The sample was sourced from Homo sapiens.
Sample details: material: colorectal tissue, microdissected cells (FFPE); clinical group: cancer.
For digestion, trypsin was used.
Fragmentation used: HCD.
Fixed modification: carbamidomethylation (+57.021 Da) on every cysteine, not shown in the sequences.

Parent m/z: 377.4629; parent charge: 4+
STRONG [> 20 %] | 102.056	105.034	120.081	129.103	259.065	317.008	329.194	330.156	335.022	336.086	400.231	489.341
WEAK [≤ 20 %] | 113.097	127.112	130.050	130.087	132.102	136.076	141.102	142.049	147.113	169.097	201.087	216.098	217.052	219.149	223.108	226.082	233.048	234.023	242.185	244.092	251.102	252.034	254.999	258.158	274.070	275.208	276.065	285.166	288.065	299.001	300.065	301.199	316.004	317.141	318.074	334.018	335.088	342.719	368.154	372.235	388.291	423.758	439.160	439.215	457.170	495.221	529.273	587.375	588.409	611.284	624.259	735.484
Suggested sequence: RTAAENEFVTLKK
Est. probability: 99%
Could also be: none in contention
Mods: none; Molecular formula: C66H111N19O21; Mass error: +1.5 ppm; Intensity explained: 40%; Cleavages seen: 10 of 12; Order not shown by the fragments: R1-T2, N6-E7
Fragment ions:
147.11,y1+
275.21,y2+
388.29,y3+
489.34,y4+
588.41,y5+
735.48,y6+
258.16,b2+
329.19,b3+
400.23,b4+
529.27,b5+
129.10,y1-H2O+
130.09,y1-NH3+
423.76,y7-H2O++
301.20,a3+
372.24,a4+
102.06,E immonium
120.08,F immonium